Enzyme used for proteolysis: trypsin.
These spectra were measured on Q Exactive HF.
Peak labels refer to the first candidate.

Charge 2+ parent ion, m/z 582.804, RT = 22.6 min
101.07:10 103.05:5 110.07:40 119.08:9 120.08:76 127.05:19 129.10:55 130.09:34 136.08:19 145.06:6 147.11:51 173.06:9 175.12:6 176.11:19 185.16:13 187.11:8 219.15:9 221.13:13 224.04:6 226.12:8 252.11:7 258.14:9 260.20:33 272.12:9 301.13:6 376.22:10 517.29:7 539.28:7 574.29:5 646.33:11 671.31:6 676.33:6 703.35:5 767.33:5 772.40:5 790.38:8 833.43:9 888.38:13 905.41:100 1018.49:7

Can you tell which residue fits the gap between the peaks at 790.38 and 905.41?
Subtraction gives 115.03, which matches the residue mass of aspartate (D) (115.03).

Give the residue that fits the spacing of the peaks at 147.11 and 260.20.
With a residue mass of 113.08, leucine or isoleucine (L/I) matches the gap of 113.09.

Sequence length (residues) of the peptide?
It contains 10 residues.

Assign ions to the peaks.
147.11 is y_1+ +K, 260.20 is y_2+ +I, 646.33 is b_5+, 703.35 is b_6+ +G, 790.38 is b_7+ +S, 905.41 is b_8+ +D, 1018.49 is b_9+ +I, 129.10 is y_1-H2O+, 130.09 is y_1-NH3+, 888.38 is b_8-NH3+, 574.29 is parent-NH3++, 127.05 is int GS-H2O, 145.06 is int GS, 120.08 is F immonium

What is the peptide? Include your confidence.
RNFVEGSDIK [99%]

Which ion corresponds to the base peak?
What appears at m/z 905.41 is b_8+, namely the first 8 residues (RNFVEGSD), charge 1+.

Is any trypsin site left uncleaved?
The missed-cleavage count is 1, with no cut after R1.

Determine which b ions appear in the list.
b5, b6, b7, b8 and b9.

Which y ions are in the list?
y1 and y2.